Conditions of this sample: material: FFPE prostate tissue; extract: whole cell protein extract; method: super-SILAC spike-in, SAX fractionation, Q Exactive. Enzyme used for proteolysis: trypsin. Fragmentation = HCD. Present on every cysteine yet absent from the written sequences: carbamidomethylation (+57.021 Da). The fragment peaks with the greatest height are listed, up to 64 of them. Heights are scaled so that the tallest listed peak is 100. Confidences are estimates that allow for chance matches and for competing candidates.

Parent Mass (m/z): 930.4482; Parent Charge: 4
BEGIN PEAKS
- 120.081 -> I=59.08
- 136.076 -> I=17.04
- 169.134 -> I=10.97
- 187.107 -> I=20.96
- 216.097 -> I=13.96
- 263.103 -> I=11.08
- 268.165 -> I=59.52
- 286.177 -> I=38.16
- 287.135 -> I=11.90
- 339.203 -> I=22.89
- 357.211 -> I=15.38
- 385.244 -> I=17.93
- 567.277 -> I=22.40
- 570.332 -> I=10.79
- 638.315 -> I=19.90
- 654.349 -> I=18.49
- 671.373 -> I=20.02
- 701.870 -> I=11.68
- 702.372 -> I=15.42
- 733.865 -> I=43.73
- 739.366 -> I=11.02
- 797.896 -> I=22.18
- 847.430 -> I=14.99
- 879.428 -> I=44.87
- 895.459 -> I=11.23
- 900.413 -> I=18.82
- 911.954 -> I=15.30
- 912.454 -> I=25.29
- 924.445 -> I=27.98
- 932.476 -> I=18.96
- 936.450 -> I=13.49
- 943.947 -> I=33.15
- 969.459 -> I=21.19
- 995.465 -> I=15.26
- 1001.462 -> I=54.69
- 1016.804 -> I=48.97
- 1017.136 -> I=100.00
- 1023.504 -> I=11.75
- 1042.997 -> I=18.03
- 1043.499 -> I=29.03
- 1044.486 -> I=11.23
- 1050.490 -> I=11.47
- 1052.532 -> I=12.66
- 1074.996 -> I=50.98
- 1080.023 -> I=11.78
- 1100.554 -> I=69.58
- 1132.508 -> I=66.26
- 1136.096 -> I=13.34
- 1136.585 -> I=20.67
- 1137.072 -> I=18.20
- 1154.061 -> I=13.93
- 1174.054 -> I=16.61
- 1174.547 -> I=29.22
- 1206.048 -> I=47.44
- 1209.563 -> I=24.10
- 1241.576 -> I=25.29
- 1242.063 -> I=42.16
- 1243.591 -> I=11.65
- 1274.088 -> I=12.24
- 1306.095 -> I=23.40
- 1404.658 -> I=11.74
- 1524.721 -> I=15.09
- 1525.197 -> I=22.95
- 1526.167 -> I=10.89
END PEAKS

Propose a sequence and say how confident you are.
VSVVANTPSGPVEAFDFDEYQPEMLEKFRNM[+15.9949]R
Confidence: 0.90
Also possible: VSVVANTPSGPVEAFDFDEYQPEM[+15.9949]LEKFRNMR (prob. 0.10)
The fragments leave the site open.

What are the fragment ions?
120.081  imm. F
136.076  imm. Y
187.107  b2
216.097  int. NT
263.103  int. FD
268.165  b3-H2O
286.177  b3
287.135  int. ANT
357.211  int. SVVA
385.244  b4
567.277  int. PSGPVE
570.332  b6
654.349  b7-NH3
671.373  b7
701.870  y11-CH4SO^2+
702.372  y11-CH4SO^2+ isotope
733.865  y11^2+
739.366  y5
797.896  y12^2+
847.430  y13-CH4SO^2+
879.428  y13^2+
895.459  b10-NH3
911.954  y14-CH4SO^2+
912.454  y14-CH4SO^2+ isotope
943.947  y14^2+
969.459  y15-CH4SO^2+
1001.462  y15^2+
1016.804  y25^3+
1017.136  y25^3+ isotope
1042.997  y16-CH4SO^2+
1043.499  y16-CH4SO^2+ isotope
1050.490  y26^3+
1074.996  y16^2+
1132.508  y17^2+
1174.054  y18-CH4SO^2+
1174.547  y18-CH4SO^2+ isotope
1206.048  y18^2+
1209.563  y19-CH4SO^2+
1241.576  y19^2+
1274.088  y20-CH4SO^2+
1306.095  y20^2+
1524.721  y25^2+

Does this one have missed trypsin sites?
Yes: after K27 and R29 (2 in all).